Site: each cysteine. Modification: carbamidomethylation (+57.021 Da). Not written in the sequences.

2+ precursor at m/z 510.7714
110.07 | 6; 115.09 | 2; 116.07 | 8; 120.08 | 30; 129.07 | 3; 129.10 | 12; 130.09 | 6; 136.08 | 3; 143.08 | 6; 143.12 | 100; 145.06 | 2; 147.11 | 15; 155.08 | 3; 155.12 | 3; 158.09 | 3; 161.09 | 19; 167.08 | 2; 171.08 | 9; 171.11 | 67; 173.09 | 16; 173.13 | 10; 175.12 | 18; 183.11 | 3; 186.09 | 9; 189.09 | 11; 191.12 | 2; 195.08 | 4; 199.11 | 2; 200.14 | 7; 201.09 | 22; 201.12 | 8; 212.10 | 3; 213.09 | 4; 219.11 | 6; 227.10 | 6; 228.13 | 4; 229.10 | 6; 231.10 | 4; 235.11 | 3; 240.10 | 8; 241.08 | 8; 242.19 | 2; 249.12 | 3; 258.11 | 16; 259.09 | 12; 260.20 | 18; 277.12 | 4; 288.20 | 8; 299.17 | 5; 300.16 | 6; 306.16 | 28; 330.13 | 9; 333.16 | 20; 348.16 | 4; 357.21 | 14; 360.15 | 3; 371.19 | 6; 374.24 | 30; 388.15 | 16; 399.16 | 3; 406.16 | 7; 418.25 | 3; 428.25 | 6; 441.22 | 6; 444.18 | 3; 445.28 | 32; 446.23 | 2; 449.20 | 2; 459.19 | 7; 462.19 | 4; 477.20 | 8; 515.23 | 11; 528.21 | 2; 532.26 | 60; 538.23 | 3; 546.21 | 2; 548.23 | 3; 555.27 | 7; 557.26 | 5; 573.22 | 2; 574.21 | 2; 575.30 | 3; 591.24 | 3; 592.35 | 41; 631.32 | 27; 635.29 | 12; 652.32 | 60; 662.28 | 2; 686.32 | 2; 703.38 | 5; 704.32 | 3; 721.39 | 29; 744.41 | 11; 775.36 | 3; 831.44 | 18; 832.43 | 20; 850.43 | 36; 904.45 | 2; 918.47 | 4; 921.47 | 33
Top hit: VAEEFANLK
Reliability: 99%
Alternative assignments: none found
PTMs: none; Precursor error: -0.5 ppm; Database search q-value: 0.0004
Interpreted peaks:
147.11 → y1+
260.20 → y2+
374.24 → y3+
445.28 → y4+
592.35 → y5+
721.39 → y6+
850.43 → y7+
921.47 → y8+
171.11 → b2+
300.16 → b3+
129.10 → y1-H2O+
130.09 → y1-NH3+
242.19 → y2-H2O+
357.21 → y3-NH3+
428.25 → y4-NH3+
703.38 → y6-H2O+
832.43 → y7-H2O+
904.45 → y8-NH3+
143.12 → a2+
158.09 → int. AN-CO
173.09 → int. AE-CO
186.09 → int. AN
191.12 → int. FA-CO
200.14 → int. NL-CO
201.09 → int. AE
219.11 → int. FA
228.13 → int. NL
241.08 → int. EE-H2O
249.12 → int. EF-CO
259.09 → int. EE
277.12 → int. EF
299.17 → int. ANL
330.13 → int. AEE
333.16 → int. FAN
348.16 → int. EFA
388.15 → int. EEF-H2O
406.16 → int. EEF
477.20 → int. AEEF
120.08 → Imm-F

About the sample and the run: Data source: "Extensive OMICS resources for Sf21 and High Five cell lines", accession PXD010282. Species in the dataset: Spodoptera frugiperda and Trichoplusia ni. Recorded for this sample: strain: Sf21; material: cells; extract: tryptic peptides, high pH reversed-phase prefractionated; method: MaxQuant Andromeda peak list, HCD FTMS. The sample was digested using trypsin. Fragment m/z values are singly charged equivalents where a charge could be assigned, and as recorded otherwise.